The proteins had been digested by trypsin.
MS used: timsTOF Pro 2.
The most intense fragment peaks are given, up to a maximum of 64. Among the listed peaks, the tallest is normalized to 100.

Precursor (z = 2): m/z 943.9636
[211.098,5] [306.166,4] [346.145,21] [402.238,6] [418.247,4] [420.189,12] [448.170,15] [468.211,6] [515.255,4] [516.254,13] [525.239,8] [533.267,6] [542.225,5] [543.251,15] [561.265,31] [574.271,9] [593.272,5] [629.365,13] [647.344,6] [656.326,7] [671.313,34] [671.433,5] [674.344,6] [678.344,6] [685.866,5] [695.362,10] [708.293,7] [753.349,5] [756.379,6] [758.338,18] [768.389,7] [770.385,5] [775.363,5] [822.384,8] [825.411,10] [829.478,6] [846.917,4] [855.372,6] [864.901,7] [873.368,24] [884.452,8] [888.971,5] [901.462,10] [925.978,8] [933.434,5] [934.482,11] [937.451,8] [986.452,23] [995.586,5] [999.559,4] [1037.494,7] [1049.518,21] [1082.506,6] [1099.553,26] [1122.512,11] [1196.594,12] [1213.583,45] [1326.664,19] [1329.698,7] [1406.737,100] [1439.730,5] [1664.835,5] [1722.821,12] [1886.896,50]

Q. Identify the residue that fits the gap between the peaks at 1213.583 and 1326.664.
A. Spacing 113.081 -> leucine or isoleucine (L/I), residue mass 113.084.

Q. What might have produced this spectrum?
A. DGAGFLINLIDSPGHVDF (prob. 99%)

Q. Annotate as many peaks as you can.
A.
574.27: y5
671.31: y6
758.34: y7
873.37: y8
986.45: y9
1099.55: y10
1213.58: y11
1326.66: y12
1439.73: y13
561.27: b6
674.34: b7
901.46: b9
855.37: y8-H2O
543.25: b6-H2O
770.39: b8-H2O
884.45: b9-NH3
533.27: a6

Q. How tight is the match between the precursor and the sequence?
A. Against the calculated m/z of 943.9678, the error is -4.4 ppm.

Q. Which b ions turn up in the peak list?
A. b6, b7 and b9.

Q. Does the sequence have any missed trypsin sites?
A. Zero missed sites.

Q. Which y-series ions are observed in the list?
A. y5, y6, y7, y8, y9, y10, y11, y12 and y13.